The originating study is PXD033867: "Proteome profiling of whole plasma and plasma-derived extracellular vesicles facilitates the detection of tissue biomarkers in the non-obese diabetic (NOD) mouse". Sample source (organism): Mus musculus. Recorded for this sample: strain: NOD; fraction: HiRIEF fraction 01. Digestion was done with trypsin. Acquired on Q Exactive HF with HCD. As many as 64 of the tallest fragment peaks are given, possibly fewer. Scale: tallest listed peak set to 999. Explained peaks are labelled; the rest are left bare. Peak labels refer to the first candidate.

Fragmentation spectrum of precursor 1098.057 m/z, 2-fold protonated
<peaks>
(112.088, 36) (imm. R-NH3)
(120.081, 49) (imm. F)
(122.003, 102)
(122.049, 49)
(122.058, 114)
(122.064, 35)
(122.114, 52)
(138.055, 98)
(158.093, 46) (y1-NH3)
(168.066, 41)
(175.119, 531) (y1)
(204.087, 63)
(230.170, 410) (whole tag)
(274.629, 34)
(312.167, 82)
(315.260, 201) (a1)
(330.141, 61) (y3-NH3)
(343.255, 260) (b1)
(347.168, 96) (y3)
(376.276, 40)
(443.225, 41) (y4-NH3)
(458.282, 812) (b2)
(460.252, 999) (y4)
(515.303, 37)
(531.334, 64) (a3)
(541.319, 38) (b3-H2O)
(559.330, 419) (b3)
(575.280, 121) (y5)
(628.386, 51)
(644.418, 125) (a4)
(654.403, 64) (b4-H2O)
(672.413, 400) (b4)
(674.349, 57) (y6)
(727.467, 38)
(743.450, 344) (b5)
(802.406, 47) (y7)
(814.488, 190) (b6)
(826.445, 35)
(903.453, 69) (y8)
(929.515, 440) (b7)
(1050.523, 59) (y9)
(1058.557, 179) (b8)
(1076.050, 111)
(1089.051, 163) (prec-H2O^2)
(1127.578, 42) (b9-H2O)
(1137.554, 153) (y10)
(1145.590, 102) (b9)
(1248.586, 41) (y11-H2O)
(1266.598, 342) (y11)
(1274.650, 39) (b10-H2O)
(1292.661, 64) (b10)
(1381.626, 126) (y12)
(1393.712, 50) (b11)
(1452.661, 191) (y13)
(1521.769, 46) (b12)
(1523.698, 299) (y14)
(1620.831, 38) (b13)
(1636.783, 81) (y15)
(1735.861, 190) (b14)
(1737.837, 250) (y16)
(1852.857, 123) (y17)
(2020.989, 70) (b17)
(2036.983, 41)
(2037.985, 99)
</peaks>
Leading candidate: (tmt)-IDTIAADESFTQVDIGDR [0.99]
Mods: a TMT 6/10/11-plex tag on the N-terminus
Chemical formula: C91[13C]4H152N23[15N]O35
Bond coverage: 16 of 17
Source protein: Ephrin type-A receptor 4 (Epha4, Q03137)
Measured neutral mass: 2194.099 Da